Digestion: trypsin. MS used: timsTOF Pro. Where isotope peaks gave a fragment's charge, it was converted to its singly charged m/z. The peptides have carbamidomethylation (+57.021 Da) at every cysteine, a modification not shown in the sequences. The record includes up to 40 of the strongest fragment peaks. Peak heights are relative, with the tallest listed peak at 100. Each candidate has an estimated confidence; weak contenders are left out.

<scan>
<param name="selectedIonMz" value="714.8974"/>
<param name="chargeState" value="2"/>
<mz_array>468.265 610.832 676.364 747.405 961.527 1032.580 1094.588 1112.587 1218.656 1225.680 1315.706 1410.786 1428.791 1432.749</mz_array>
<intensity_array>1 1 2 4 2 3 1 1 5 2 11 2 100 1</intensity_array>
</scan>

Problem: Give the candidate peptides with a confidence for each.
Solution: LPWAK(hib)AWEITK (good)

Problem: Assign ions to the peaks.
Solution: 676.364 y5, 747.405 y6, 961.527 y7, 1032.580 y8, 1218.656 y9, 1315.706 y10, 468.265 b4, 1428.791 precursor

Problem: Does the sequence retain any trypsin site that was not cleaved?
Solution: No missed sites.

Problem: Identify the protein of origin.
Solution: Glycogen phosphorylase, liver form (Pygl, Q9ET01), residues 360 to 370.